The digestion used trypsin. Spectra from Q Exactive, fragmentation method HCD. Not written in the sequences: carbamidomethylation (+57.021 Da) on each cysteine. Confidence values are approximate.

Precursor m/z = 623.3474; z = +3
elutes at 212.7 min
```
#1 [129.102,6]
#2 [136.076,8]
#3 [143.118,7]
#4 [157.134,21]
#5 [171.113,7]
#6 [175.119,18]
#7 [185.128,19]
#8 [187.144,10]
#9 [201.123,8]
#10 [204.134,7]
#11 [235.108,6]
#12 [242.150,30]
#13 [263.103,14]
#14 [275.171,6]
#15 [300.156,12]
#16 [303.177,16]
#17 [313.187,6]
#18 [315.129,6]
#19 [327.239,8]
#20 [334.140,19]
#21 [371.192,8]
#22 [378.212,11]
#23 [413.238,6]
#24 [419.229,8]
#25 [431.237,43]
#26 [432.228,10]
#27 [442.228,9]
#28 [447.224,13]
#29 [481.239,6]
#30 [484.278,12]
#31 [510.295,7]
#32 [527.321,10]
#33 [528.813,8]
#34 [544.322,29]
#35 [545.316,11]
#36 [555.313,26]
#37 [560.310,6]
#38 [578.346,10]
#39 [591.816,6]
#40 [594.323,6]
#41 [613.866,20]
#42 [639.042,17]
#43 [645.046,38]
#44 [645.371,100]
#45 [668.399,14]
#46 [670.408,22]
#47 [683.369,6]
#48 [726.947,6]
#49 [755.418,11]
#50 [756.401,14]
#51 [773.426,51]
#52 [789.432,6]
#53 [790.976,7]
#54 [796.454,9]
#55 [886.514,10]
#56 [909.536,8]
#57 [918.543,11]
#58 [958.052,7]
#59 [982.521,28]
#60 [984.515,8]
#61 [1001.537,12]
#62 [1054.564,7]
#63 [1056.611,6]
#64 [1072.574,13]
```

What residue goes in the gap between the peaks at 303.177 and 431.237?
gap=128.060; residue=glutamine (Q); residue mass=128.059

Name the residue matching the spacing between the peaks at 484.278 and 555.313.
The difference is 71.035, which corresponds to alanine (A), residue mass 71.037.

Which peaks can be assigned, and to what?
- int. GL-CO, 143.118
- a2, 157.134
- int. GL, 171.113
- y1, 175.119
- b2, 185.128
- b3, 242.150
- int. GLE, 300.156
- y2, 303.177
- int. ALQ, 313.187
- int. QAD, 315.129
- int. AGLE, 371.192
- y6-H2O++, 378.212
- y3, 431.237
- int. EALQ, 442.228
- b5, 484.278
- a6, 527.321
- y4, 544.322
- b6, 555.313
- y10-H2O++, 591.816
- y5, 645.371
- b7, 668.399
- y6-H2O, 755.418
- y6-NH3, 756.401
- y6, 773.426
- b8, 796.454
- y7, 886.514
- b10, 982.521
- y8-NH3, 984.515
- y8, 1001.537
- y9-H2O, 1054.564
- y9, 1072.574

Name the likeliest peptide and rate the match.
LAGLEALQADLQTIQQR, probability 99%

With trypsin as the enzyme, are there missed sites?
Zero missed sites.

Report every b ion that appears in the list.
b2, b3, b5, b6, b7, b8 and b10.

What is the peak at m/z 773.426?
That peak, m/z 773.426, is y6: the last 6 residues (QTIQQR), charge 1+.

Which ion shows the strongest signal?
The peak at m/z 645.371 comes from y5, that is, the last 5 residues (TIQQR), charge 1+.